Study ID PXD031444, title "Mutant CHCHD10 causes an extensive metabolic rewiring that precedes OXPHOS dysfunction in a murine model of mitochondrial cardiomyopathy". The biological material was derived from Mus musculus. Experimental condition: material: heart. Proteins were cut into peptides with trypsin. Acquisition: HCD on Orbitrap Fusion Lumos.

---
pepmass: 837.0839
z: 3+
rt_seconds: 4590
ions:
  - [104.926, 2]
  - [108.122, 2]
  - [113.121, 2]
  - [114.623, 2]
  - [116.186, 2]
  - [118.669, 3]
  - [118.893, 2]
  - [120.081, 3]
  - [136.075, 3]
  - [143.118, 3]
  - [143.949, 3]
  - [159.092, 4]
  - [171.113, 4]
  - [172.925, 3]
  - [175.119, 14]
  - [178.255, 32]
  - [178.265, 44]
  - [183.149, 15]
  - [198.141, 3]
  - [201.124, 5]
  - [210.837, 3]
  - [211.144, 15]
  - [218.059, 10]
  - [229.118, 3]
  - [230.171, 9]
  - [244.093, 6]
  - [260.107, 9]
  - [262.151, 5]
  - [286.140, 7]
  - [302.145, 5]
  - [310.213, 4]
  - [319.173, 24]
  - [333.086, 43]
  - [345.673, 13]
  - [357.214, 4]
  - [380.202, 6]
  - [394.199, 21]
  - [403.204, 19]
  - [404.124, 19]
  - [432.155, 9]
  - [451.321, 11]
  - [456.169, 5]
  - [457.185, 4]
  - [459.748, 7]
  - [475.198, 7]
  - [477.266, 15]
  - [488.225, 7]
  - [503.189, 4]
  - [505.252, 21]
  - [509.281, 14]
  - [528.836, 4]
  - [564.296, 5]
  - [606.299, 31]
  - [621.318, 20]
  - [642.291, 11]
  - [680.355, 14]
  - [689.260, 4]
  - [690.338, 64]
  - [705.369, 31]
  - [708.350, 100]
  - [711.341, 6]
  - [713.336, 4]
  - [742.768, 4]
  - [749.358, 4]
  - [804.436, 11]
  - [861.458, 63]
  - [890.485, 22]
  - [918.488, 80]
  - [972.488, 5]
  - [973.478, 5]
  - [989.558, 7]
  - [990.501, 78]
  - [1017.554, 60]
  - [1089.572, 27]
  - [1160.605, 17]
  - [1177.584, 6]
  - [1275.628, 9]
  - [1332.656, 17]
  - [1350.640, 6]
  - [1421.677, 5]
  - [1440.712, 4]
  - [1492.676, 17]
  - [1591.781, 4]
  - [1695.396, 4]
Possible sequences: {"[+304.2071]-GDSGSPLVC[+57.0215]GDAVEGVVTWGSR": 0.99}
Elemental formula: C100[13C]7H170N28[15N]2O37S
Error: +2.4 ppm
Intensity explained: 77%
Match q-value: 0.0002
Measured neutral mass: 2508.230 Da
Peaks accounted for: 143.12 is internal-AV-CO, 159.09 is Imm-W, 171.11 is internal-AV, 175.12 is y1, 183.15 is internal-PL-CO, 201.12 is internal-VT, 211.14 is internal-PL, 218.06 is internal-C[+57.0215]G, 229.12 is internal-VE, 244.09 is internal-GDA, 260.11 is internal-VC[+57.0215], 262.15 is y2, 286.14 is internal-DAV, 302.15 is y3-NH3, 310.21 is internal-PLV, 319.17 is y3, 333.09 is internal-C[+57.0215]GD, 357.21 is internal-GVVT, 404.12 is internal-C[+57.0215]GDA, 432.16 is internal-VC[+57.0215]GD, 477.27 is b2, 488.23 is y4-NH3, 505.25 is y4, 564.30 is b3, 606.30 is y5, 621.32 is b4, 642.29 is internal-PLVC[+57.0215]GD, 680.36 is a5, 690.34 is b5-H2O, 705.37 is y6, 708.35 is b5, 804.44 is y7, 861.46 is y8, 890.49 is a7, 918.49 is b7, 972.49 is y9-H2O, 973.48 is y19^2, 989.56 is a8, 990.50 is y9, 1017.55 is b8, 1089.57 is y10, 1160.61 is y11, 1177.58 is b9, 1275.63 is y12, 1332.66 is y13, 1492.68 is y14